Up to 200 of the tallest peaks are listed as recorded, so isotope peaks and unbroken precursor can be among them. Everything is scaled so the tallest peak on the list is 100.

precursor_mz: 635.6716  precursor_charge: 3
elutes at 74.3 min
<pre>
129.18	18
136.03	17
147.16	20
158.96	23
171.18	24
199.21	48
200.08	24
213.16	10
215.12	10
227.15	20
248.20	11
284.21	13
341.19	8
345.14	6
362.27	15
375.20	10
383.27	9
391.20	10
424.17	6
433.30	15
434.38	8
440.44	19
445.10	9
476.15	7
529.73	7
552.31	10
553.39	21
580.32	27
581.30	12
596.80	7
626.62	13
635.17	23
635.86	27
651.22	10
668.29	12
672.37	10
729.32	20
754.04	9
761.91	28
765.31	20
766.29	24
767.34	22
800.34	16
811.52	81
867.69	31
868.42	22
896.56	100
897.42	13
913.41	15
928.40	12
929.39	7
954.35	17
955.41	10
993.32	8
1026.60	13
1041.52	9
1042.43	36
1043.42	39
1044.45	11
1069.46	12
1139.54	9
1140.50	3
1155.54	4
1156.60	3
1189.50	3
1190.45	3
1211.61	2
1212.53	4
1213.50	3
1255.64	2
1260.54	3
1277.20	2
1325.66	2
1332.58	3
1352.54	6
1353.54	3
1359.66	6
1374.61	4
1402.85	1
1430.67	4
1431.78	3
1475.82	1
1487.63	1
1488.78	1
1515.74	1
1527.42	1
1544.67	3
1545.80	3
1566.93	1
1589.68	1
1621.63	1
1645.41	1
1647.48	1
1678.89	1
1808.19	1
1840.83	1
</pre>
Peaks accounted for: y_15 2+ = 896.56, y_13 2+ = 811.52, y_12 2+ = 761.91, y_5 = 580.32, b_2 = 171.18, y_6 = 766.29, W immonium = 158.96, y_14 2+ = 868.42, y_1 = 147.16, y_1-H2O = 129.18, y_8 = 954.35, y_3 = 362.27, y_4 = 433.30, b_3 = 284.21, y_5 M+1 = 581.30, y_2 = 248.20, b_6 = 651.22, y_8 M+1 = 955.41, b_4 = 383.27, b_10 = 1139.54, b_8 2+ = 476.15, y_3-NH3 = 345.14, b_10 M+1 = 1140.50, b_11 = 1325.66
Best candidate: LGIVK[Carbamyl]PWNSTWFANTK [65%]
Neutral mass: 1903.993 Da

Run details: Proteins were subjected to digestion with trypsin. Instrument and fragmentation method: Orbitrap Fusion, HCD. Expect fragment mass errors of up to 0.5 m/z.